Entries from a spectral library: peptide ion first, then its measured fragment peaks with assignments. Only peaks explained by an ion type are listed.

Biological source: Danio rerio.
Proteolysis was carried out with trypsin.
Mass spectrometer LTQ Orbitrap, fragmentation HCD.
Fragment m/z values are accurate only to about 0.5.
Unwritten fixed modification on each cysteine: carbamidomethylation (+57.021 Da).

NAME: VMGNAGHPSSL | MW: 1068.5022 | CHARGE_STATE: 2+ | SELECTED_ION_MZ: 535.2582
| Peak m/z | abundance % | annotation |
| ----- | ----- | ----- |
| 203.11 | 92 | a2 |
| 219.16 | 5 | y2 |
| 231.13 | 24 | b2 |
| 299.04 | 9 | y6^2 |
| 374.14 | 2 | a4 |
| 403.22 | 21 | y4 |
| 420.31 | 6 | y9^2 |
| 485.65 | 6 | y10^2 |
| 540.26 | 6 | y5 |
| 597.28 | 10 | y6 |
| 667.29 | 5 | b7 |
| 668.31 | 14 | y7 |
| 669.26 | 4 | y7+i |
| 782.32 | 8 | y8 |
| 821.34 | 6 | y9-H2O |
| 822.36 | 9 | y9-NH3 |
| 839.36 | 100 | y9 |
| 840.34 | 38 | y9+i |
| 921.42 | 2 | b10-NH3 |
| 952.43 | 2 | y10-H2O |
| 953.34 | 3 | y10-NH3 |
| 970.38 | 30 | y10 |
| 971.37 | 15 | y10+i |
Match probability: 0.99